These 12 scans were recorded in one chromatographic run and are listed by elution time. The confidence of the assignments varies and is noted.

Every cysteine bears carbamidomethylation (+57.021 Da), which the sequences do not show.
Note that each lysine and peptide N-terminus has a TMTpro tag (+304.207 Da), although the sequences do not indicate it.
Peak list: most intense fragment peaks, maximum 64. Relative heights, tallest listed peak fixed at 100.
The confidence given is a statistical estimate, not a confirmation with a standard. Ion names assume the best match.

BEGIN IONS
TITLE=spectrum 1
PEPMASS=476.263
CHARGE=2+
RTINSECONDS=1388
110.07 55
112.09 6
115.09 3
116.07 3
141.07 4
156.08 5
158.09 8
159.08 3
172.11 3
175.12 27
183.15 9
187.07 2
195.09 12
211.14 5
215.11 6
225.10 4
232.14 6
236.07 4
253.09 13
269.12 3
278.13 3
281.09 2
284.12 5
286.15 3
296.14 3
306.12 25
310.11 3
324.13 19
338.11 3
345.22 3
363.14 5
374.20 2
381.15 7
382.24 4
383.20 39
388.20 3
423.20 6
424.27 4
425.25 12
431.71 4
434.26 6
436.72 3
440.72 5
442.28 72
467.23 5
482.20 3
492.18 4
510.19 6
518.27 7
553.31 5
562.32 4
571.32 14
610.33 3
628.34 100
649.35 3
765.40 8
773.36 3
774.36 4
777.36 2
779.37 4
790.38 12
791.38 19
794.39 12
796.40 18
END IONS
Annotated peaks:
ion	m/z
y1	175.12
y2	232.14
y6	518.27
b1	434.26
b3	562.32
y1-NH3	158.09
y2-NH3	215.11
R-NH3 immonium	112.09
Call: EGAASGR (confidence 0.85) or something unlisted (confidence 0.15)

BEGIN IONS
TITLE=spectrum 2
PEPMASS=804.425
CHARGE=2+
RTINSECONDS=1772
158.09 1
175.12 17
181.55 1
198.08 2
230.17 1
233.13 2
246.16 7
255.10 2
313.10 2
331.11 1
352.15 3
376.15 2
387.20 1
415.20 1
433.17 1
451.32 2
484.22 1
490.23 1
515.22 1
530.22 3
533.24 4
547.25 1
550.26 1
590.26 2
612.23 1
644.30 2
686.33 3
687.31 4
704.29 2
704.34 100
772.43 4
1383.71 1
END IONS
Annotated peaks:
ion	m/z
y1	451.32
p-CH4SO++	772.43
Call: DSISTM(+15.99)SDK (confidence 0.60) or something unlisted (confidence 0.40)

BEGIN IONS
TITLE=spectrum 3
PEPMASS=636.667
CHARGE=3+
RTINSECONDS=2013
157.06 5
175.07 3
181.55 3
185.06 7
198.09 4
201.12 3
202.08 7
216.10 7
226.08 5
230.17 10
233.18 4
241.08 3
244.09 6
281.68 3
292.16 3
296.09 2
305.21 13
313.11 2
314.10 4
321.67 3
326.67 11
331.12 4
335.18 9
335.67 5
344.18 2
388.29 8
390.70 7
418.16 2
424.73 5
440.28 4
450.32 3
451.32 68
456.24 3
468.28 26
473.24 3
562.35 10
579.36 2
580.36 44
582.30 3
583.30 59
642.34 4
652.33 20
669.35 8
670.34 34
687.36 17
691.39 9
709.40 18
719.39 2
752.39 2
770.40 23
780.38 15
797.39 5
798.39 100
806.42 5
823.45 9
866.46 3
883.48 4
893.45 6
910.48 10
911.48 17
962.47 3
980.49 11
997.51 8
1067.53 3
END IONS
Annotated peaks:
ion	m/z
y1	451.32
y2	580.36
y3	709.40
y4	823.45
y5	910.48
y6	997.51
b1	468.28
b2	583.30
b3	670.34
b4	798.39
b5	911.48
y2-H2O	562.35
y2-H2O++	281.68
y3-H2O	691.39
y4-NH3	806.42
b3-H2O	652.33
b4-H2O	780.38
b6-H2O	980.49
b7-H2O	1067.53
a1	440.28
a3	642.34
a4	770.40
a5	883.48
int SS-H2O	157.06
int SS	175.07
int SQ-H2O	198.09
int LS	201.12
int SN	202.08
int SQ	216.10
int NE-H2O	226.08
int NE	244.09
int DSQ-H2O	313.11
int DSQ	331.12
int SSNE	418.16
cleaved tag	305.21
Call: YDSQLSSNEEK (confidence 0.99)

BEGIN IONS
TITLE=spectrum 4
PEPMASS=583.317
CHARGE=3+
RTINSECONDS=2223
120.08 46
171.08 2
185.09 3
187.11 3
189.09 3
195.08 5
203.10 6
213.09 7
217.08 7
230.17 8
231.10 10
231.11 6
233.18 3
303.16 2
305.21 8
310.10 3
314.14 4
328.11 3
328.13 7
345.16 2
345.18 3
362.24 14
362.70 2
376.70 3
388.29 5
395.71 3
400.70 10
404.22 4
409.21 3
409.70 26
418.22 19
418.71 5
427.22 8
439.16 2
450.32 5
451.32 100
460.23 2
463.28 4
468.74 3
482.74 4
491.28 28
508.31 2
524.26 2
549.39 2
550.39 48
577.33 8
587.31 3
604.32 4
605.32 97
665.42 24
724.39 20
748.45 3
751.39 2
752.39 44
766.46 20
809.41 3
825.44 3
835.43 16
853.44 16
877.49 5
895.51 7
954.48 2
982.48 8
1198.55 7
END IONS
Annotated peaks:
ion	m/z
y1	451.32
y2	550.39
y3	665.42
y4	766.46
y5	895.51
b1	362.24
b2	491.28
b3	605.32
b4	752.39
b5	853.44
b6	982.48
b8	1198.55
y4-H2O	748.45
y5-H2O	877.49
b3-H2O	587.31
b5-H2O	835.43
a2	463.28
a3	577.33
a4	724.39
a5	825.44
a6	954.48
int TD-CO	189.09
int TE-CO	203.10
int TE-H2O	213.09
int TD	217.08
int TE	231.10
F immonium	120.08
cleaved tag	305.21
Call: GENFTETDVK (confidence 0.99)

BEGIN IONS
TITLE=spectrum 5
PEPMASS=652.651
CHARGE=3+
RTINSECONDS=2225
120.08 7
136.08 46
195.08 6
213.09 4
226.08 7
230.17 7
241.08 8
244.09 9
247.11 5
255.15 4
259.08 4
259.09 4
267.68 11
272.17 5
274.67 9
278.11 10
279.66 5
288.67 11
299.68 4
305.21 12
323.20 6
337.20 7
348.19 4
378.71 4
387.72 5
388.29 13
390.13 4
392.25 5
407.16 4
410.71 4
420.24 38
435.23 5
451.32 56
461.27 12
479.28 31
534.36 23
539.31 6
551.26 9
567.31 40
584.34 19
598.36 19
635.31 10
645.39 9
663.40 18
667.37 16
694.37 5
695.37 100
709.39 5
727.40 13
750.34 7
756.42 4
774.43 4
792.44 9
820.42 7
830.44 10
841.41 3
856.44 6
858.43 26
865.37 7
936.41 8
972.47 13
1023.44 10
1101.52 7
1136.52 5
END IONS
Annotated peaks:
ion	m/z
y2	272.17
y3	435.23
y5	635.31
y6	750.34
y7	865.37
y8	936.41
y9	1023.44
y10	1136.52
b1	392.25
b2	479.28
b5	820.42
y2-NH3	255.15
b2-H2O	461.27
b5-CH4SO	756.42
Y immonium	136.08
cleaved tag	305.21
Call: SSPPM(+15.99)LSADDAEYPR (confidence 0.99)
Probably mixed in: DFQYNEEEM(+15.99)K (3+), giving y1 451.32, b2 567.31, y2 598.36, b3 695.37, y3 727.40, y4 856.44, b4 858.43, b5 972.47, b6 1101.52

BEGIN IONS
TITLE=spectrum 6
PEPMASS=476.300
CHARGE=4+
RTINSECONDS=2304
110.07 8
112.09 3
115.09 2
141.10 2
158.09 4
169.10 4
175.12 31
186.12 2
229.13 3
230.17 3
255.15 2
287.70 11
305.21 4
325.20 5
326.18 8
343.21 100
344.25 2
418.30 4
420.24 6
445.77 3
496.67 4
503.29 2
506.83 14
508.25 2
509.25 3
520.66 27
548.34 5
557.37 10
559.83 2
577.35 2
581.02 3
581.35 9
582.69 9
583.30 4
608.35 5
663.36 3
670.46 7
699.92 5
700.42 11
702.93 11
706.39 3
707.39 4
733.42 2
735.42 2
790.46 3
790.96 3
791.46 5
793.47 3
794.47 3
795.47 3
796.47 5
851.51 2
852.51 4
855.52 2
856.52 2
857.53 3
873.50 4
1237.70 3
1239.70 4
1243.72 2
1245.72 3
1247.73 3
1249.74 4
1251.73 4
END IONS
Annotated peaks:
ion	m/z
y1	175.12
y3	343.21
y5++	445.77
y6++	503.29
y7++	559.83
y8++	608.35
b1	418.30
b2++	287.70
b3++	344.25
b6++	506.83
b8+++	520.66
y1-NH3	158.09
y2-NH3	229.13
y3-H2O	325.20
y3-NH3	326.18
b2-NH3	557.37
b3-NH3	670.46
int PA-CO	141.10
int PA	169.10
int DK	548.34
int DKD	663.36
int PLDKD	873.50
R-NH3 immonium	112.09
cleaved tag	305.21
Call: LRLPLDKDPAR (confidence 0.99)

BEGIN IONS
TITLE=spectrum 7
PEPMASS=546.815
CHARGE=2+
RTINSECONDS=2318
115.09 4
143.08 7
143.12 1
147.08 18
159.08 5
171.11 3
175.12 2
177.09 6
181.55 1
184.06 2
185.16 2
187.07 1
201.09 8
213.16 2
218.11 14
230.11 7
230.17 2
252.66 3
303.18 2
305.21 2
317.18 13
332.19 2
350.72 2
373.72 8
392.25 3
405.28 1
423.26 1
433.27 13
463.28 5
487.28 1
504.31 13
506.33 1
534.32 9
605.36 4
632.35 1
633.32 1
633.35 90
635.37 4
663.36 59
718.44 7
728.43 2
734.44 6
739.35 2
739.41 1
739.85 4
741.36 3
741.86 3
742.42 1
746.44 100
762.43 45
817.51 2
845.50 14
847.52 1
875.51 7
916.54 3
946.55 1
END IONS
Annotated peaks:
ion	m/z
y2	177.09
b1	433.27
b2	504.31
b3	633.35
b4	746.44
b5	845.50
b6	916.54
y2-H2O	159.08
y3-H2O	230.11
b2-NH3	487.28
b4-H2O	728.43
a1	405.28
a3	605.36
a4	718.44
a5	817.51
int AA-CO	115.09
int AA	143.08
int VA-CO	143.12
int VA	171.11
int LV-CO	185.16
int AE	201.09
int LV	213.16
cleaved tag	305.21
Call: QAELVAAS (confidence 0.99)

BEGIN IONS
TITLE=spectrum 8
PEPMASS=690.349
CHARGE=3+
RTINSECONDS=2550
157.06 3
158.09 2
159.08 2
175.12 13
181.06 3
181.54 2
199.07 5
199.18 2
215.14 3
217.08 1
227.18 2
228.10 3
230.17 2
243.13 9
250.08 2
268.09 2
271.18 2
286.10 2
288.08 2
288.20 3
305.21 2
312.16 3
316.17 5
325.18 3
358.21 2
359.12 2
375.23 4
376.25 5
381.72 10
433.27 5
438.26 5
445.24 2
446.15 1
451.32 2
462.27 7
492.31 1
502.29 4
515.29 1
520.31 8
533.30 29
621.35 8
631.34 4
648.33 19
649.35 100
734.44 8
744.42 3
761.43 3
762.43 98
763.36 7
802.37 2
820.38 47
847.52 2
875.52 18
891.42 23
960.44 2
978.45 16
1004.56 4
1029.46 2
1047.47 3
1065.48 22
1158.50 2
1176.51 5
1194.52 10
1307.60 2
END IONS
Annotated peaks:
ion	m/z
y1	175.12
y2	288.20
y3	375.23
y4	462.27
y5	533.30
y6	648.33
y7	763.36
y8	820.38
y9	891.42
y10	978.45
y11	1065.48
y12	1194.52
y13	1307.60
b1	376.25
b2	433.27
b3	520.31
b4	649.35
b5	762.43
b6	875.52
b7	1004.56
y1-NH3	158.09
y2-NH3	271.18
y3-NH3	358.21
y4-NH3	445.24
y5-H2O	515.29
y8-H2O	802.37
y10-H2O	960.44
y11-H2O	1047.47
y12-H2O	1176.51
b3-H2O	502.29
b4-H2O	631.34
b5-H2O	744.42
a3	492.31
a4	621.35
a5	734.44
a6	847.52
int SA	159.08
int SE-H2O	199.07
int LL-CO	199.18
int EL-CO	215.14
int SE	217.08
int LL	227.18
int EL	243.13
int GDD	288.08
int AGDD	359.12
cleaved tag	305.21
Call: AGSELLESSAGDDASSLR (confidence 0.99)

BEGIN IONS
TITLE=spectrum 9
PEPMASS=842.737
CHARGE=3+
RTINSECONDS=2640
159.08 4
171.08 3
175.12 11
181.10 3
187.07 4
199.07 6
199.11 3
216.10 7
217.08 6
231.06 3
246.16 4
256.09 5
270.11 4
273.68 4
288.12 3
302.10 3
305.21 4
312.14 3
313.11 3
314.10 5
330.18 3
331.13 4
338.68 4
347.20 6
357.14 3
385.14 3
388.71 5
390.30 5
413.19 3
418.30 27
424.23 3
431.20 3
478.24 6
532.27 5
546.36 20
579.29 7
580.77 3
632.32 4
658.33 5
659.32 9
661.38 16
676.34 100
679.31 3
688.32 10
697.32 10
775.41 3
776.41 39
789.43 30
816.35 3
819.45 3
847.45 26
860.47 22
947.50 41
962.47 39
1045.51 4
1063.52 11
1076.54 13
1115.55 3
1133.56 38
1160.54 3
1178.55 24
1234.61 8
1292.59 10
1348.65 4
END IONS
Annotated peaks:
ion	m/z
y1	175.12
y2	246.16
y3	347.20
y4	478.24
y5	579.29
y6	676.34
y6++	338.68
y7	789.43
y8	860.47
y9	947.50
y10	1076.54
y11	1133.56
y12	1234.61
y13	1348.65
b1	418.30
b2	546.36
b3	661.38
b4	776.41
b5	847.45
b6	962.47
b7	1063.52
b8	1178.55
b9	1292.59
y3-NH3	330.18
y6-H2O	658.33
y6-NH3	659.32
y11-H2O	1115.55
b7-H2O	1045.51
b8-H2O	1160.54
a1	390.30
a5	819.45
int TG	159.08
int PT-H2O	181.10
int DA	187.07
int DT-H2O	199.07
int PT	199.11
int NT	216.10
int DT	217.08
int DD	231.06
int ADT-H2O	270.11
int ADT	288.12
int DDA	302.10
int TDN-H2O	313.11
int TDN	331.13
int PTMT	431.20
cleaved tag	305.21
Call: LQDDADTDNTGESALPTMTAR (confidence 0.99)

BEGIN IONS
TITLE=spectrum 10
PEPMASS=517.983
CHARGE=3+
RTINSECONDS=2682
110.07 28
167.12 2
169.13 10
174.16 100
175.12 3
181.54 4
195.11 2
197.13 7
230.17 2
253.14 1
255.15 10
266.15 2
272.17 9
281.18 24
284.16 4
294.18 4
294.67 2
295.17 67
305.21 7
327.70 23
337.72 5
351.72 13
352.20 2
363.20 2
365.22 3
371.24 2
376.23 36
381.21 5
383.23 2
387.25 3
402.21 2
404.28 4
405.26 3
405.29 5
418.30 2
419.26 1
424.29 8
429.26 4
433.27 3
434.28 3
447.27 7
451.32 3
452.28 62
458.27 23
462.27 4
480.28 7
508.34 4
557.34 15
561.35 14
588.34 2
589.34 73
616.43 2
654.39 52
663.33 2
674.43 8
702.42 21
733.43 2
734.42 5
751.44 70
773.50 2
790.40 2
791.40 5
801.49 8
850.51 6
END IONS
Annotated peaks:
ion	m/z
y1	175.12
y2	272.17
y3	371.24
y4	458.27
y5	557.34
y6	654.39
y6++	327.70
y7	751.44
y7++	376.23
y8	850.51
b1	452.28
b2	589.34
b2++	295.17
b3	702.42
b3++	351.72
b4	801.49
y2-NH3	255.15
y7-H2O	733.43
y7-NH3	734.42
a1	424.29
a2	561.35
a3	674.43
a4	773.50
int PP-CO	167.12
int VP-CO	169.13
int PP	195.11
int VP	197.13
int PVS-H2O	266.15
int PVS	284.16
int VPP	294.18
int PPVS	381.21
int PVSV	383.23
int HLVP	447.27
int PPVSV	480.28
H immonium	110.07
cleaved tag	305.21
Call: FHLVPPVSVPR (confidence 0.99)

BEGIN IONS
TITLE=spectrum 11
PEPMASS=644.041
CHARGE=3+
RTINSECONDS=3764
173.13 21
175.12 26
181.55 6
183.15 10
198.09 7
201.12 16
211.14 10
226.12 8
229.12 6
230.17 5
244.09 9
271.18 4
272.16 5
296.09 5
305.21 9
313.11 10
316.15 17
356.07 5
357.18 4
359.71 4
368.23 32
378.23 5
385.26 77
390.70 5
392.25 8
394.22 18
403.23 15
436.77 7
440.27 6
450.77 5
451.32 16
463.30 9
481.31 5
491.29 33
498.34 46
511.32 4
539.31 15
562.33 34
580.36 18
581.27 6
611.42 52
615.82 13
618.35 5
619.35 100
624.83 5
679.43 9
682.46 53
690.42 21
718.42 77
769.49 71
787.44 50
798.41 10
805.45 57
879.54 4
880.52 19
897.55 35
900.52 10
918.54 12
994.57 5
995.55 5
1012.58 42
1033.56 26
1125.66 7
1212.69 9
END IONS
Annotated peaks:
ion	m/z
y1	175.12
y3	385.26
y4	498.34
y5	611.42
y6	682.46
y7	769.49
y8	897.55
y9	1012.58
y10	1125.66
y11	1212.69
b1	491.29
b2	562.33
b3	619.35
b4	718.42
b5	805.45
b6	918.54
b7	1033.56
y2-NH3	271.18
y3-NH3	368.23
y4-NH3	481.31
y8-H2O	879.54
y8-NH3	880.52
y8-H2O++	440.27
y9-H2O	994.57
y9-NH3	995.55
b5-H2O	787.44
b6-H2O	900.52
a1	463.30
a4	690.42
int SL-CO	173.13
int LP-CO	183.15
int SL	201.12
int LP	211.14
int LD	229.12
int DQ	244.09
int SAL	272.16
int SLD	316.15
int LDQ	357.18
cleaved tag	305.21
Call: WAGVSLDQSALLPLR (confidence 0.99)

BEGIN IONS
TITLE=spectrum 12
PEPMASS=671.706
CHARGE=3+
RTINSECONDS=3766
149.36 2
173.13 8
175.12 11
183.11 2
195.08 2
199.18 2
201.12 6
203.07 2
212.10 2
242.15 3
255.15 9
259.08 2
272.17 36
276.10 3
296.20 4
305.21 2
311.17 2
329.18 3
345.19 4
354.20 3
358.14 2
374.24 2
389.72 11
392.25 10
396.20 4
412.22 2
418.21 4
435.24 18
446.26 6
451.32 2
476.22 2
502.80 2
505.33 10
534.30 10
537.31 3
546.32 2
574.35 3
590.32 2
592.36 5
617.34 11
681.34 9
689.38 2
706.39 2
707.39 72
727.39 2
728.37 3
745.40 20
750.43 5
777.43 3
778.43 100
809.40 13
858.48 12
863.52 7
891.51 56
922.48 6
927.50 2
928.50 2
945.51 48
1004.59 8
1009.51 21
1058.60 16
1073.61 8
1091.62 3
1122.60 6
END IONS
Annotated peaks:
ion	m/z
y1	175.12
y2	272.17
y3	435.24
y4	534.30
y5	681.34
y6	809.40
y7	922.48
y8	1009.51
y9	1122.60
b1	392.25
b2	505.33
b3	592.36
b4	707.39
b5	778.43
b6	891.51
b7	1004.59
b8	1091.62
y2-NH3	255.15
y3-NH3	418.21
y5-CH4SO	617.34
y6-CH4SO	745.40
y7-CH4SO	858.48
y8-CH4SO	945.51
y9-CH4SO	1058.60
b3-H2O	574.35
b4-H2O	689.38
b8-H2O	1073.61
a5	750.43
a6	863.52
int LS-CO	173.13
int LS-H2O	183.11
int LS	201.12
int SD	203.07
int LQ	242.15
int QM(+15.99)	276.10
int SLQ-H2O	311.17
int SLQ	329.18
int SLQM(+15.99)	476.22
cleaved tag	305.21
Call: SLSDALISLQM(+15.99)VYPR (confidence 0.99)

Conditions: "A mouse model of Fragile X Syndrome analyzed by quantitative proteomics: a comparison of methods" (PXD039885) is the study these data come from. Organism(s): Mus musculus. Sample conditions: material: cerebellum; tmt mix: wild type and Fmr1 knockout. Proteins were cut into peptides with trypsin. Data were collected with HCD fragmentation on Orbitrap Eclipse.